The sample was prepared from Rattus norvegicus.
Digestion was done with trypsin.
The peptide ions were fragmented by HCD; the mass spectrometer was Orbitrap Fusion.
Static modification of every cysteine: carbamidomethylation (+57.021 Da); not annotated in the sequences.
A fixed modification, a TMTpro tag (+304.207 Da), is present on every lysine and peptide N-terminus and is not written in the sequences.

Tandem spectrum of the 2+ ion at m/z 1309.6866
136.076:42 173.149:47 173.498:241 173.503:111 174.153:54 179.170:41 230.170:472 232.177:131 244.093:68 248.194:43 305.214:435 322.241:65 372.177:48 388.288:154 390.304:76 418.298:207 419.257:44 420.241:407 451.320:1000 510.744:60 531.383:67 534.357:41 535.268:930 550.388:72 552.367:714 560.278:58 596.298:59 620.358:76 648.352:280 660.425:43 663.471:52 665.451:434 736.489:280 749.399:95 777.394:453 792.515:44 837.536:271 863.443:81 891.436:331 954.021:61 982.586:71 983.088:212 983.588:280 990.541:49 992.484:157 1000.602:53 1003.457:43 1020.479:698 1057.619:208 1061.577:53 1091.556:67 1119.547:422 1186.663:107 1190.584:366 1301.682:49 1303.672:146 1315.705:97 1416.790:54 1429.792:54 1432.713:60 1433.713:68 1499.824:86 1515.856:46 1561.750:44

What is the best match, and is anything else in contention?
DDLENEVALEEGYTALTK
Confidence in the match: very high

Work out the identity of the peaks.
451.32 -> y1; 535.27 -> b2; 552.37 -> y2; 1020.48 -> b6; 777.39 -> b4; 305.21 -> whole tag; 665.45 -> y3; 1119.55 -> b7; 420.24 -> b1; 1190.58 -> b8; 891.44 -> b5; 736.49 -> y4; 648.35 -> b3; 837.54 -> y5; 1057.62 -> y7; 992.48 -> a6; 1303.67 -> b9; 1186.66 -> y8; 1315.71 -> y9; 749.40 -> a4; 1499.82 -> y11; 863.44 -> a5; 620.36 -> a3; 982.59 -> y6-H2O; 244.09 -> EN internal; 1433.71 -> b10+i; 1091.56 -> y17-NH3^2; 1432.71 -> b10; 1000.60 -> y6; 372.18 -> LEE internal; 1561.75 -> b11; 1003.46 -> b6-NH3; 136.08 -> immonium Y; 534.36 -> y2-H2O

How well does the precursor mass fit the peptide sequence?
The theoretical value, m/z 1309.6883, yields a relative error of -1.3 ppm.

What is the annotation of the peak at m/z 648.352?
That's b3 at m/z 648.352, in other words the first 3 residues (DDL), charge 1+.

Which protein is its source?
Proenkephalin-B (Pdyn, P06300), residues 81 to 98.